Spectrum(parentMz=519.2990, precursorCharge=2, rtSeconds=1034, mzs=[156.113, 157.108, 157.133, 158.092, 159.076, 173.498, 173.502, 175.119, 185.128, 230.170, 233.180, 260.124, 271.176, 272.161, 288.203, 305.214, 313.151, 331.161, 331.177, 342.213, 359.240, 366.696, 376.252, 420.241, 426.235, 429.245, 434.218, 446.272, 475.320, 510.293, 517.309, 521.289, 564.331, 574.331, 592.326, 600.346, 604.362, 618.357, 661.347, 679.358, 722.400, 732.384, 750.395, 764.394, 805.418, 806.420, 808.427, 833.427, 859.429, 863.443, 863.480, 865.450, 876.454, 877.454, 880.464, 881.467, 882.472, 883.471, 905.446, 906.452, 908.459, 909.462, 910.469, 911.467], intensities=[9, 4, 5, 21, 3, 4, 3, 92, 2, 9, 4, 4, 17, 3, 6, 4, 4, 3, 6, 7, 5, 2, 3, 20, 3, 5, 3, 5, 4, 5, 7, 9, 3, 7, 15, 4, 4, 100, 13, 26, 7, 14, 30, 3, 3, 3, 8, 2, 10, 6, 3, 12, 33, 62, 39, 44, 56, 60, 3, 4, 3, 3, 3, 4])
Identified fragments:
  157.108 y1-18
  157.133 internal AL-28
  158.092 y1-17
  159.076 internal AS
  175.119 y1
  185.128 internal AL
  260.124 internal TAS
  271.176 y2-17
  272.161 internal SAL
  288.203 y2
  305.214 whole tag
  331.161 internal TASA
  342.213 y3-17
  359.240 y3
  420.241 b1
  429.245 y4-17
  446.272 y4
  510.293 prec-18^2+
  517.309 y5
  521.289 b2
  564.331 a3
  592.326 b3
  600.346 y6-18
  618.357 y6
  661.347 b4-18
  679.358 b4
  722.400 a5
  732.384 b5-18
  750.395 b5
  863.480 b6
Rank 1: (tmtpro)-DTASALR
Posterior probability: 99%
Other contenders: n/a
Elemental formula: C37[13C]7H77N11[15N]2O15; Theoretical neutral mass: 1036.5838 Da; Precursor mass error: -0.3 ppm; Intensity explained: 51%; Backbone bonds with an ion: 6 of 6; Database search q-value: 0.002; Source protein: Bifunctional epoxide hydrolase 2 (Ephx2, P80299); Taxon: Rattus norvegicus; Measured neutral mass: 1036.583 Da; Stretches of unproven order: none

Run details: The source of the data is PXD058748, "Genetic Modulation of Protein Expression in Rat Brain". The material is from Rattus norvegicus. Experimental condition: material: whole brain. Protease for the digest: trypsin. Tandem mass spectra were obtained on Orbitrap Fusion by means of HCD fragmentation.